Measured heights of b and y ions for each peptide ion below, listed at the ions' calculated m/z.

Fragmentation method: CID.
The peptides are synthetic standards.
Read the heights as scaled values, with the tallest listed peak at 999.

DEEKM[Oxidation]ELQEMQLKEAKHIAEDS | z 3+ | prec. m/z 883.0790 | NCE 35
350.12	48	y(3)
374.12	143	b(3)
389.65	95	b(6) 2+
421.16	95	y(4)
500.24	95	y(9) 2+
502.21	143	b(4)
534.24	143	y(5)
564.29	95	y(10) 2+
574.74	190	b(9) 2+
620.83	95	y(11) 2+
640.26	190	b(10) 2+
649.25	190	b(5)
671.30	619	y(6)
684.86	285	y(12) 2+
704.29	95	b(11) 2+
750.38	571	y(13) 2+
760.83	666	b(12) 2+
778.29	523	b(6)
799.39	381	y(7)
814.90	190	y(14) 2+
824.88	904	b(13) 2+
870.43	571	y(8)
889.40	95	b(14) 2+
891.38	95	b(7)
924.92	143	b(15) 2+
935.47	333	y(16) 2+
988.97	999	b(16) 2+
999.47	666	y(9)
1019.43	238	b(8)
1057.50	143	b(17) 2+
1073.51	571	y(18) 2+
1114.04	904	b(18) 2+
1127.57	285	y(10)
1137.56	285	y(19) 2+
1148.48	285	b(9)
1149.56	619	b(19) 2+
1202.08	95	y(20) 2+
1214.08	95	b(20) 2+
1240.65	238	y(11)
1279.52	143	b(10)
1368.71	48	y(12)
1407.58	95	b(11)
1520.66	48	b(12)

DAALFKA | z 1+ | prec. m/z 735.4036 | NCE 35
218.15	100	y(2)
258.11	539	b(3)
365.22	509	y(3)
371.19	749	b(4)
478.30	230	y(4)
518.26	999	b(5)
549.34	210	y(5)
620.38	579	y(6)
646.36	60	b(6)

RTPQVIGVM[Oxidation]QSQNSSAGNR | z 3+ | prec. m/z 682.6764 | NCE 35
242.14	40	b(4) 2+
258.16	40	b(2)
289.16	50	y(2)
291.67	30	b(5) 2+
346.18	410	y(3)
348.21	70	b(6) 2+
376.72	80	b(7) 2+
417.22	410	y(4)
426.26	160	b(8) 2+
460.71	120	y(9) 2+
483.27	170	b(4)
499.78	200	b(9) 2+
504.25	350	y(5)
524.74	110	y(10) 2+
563.81	220	b(10) 2+
582.34	400	b(5)
591.28	380	y(6)
598.26	300	y(11) 2+
607.32	280	b(11) 2+
647.79	110	y(12) 2+
671.35	999	b(12) 2+
676.30	20	y(13) 2+
695.42	549	b(6)
705.33	480	y(7)
728.37	519	b(13) 2+
732.85	270	y(14) 2+
752.44	150	b(7)
771.89	480	b(14) 2+
782.38	60	y(15) 2+
815.40	320	b(15) 2+
833.39	380	y(8)
851.51	779	b(8)
879.43	90	b(17) 2+
894.94	160	y(17) 2+
920.42	280	y(9)
936.46	270	b(18) 2+
998.55	110	b(9)
1048.48	150	y(10)
1126.60	60	b(10)
1195.51	110	y(11)
1213.64	40	b(11)
1351.60	90	y(13)

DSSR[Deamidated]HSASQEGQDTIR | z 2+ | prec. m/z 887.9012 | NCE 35
290.10	20	b(3)
389.25	120	y(3)
447.18	10	b(4)
504.28	70	y(4)
584.24	40	b(5)
632.34	20	y(5)
664.81	999	y(12) 2+
689.36	230	y(6)
742.31	30	b(7)
743.36	60	y(13) 2+
786.87	100	y(14) 2+
818.40	60	y(7)
829.34	40	b(8)
830.39	330	y(15) 2+
946.46	40	y(8)
957.40	30	b(9)
1033.49	290	y(9)
1086.44	80	b(10)
1104.53	300	y(10)
1191.56	300	y(11)
1271.52	20	b(12)
1328.62	709	y(12)
1386.55	50	b(13)

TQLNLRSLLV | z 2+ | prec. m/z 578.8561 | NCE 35
230.11	140	b(2)
231.17	150	y(2)
343.20	60	b(3)
344.25	10	y(3)
407.76	20	y(7) 2+
431.29	20	y(4)
457.24	30	b(4)
464.30	280	y(8) 2+
520.32	999	b(9) 2+
528.33	10	y(9) 2+
570.32	40	b(5)
587.39	90	y(5)
700.47	60	y(6)
726.43	110	b(6)
813.46	40	b(7)
814.51	180	y(7)
926.54	420	b(8)
927.60	509	y(8)
1039.63	50	b(9)

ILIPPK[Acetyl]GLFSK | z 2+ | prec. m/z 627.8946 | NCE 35
227.18	150	b(2)
340.26	140	b(3)
458.27	999	y(8) 2+
514.81	170	y(9) 2+
818.48	20	y(7)
915.53	779	y(8)
1028.61	80	y(9)

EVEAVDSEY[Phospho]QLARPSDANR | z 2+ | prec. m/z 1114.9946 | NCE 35
360.20	210	y(3)
475.23	20	y(4)
564.30	20	y(10) 2+
643.29	20	b(6)
659.31	539	y(6)
685.81	90	y(11) 2+
730.33	10	b(7)
750.34	20	y(12) 2+
785.84	90	b(13) 2+
793.85	999	y(13) 2+
815.41	110	y(7)
851.37	110	y(14) 2+
886.45	50	y(8)
900.90	50	y(15) 2+
936.42	320	y(16) 2+
999.53	40	y(9)
1000.94	70	y(17) 2+
1050.47	110	y(18) 2+
1102.40	20	b(9)
1343.54	20	b(11)
1370.62	70	y(11)
1414.58	30	b(12)
1499.66	30	y(12)
1570.68	150	b(13)
1586.70	110	y(13)
1701.72	20	y(14)
1754.76	20	b(15)
1869.79	70	b(16)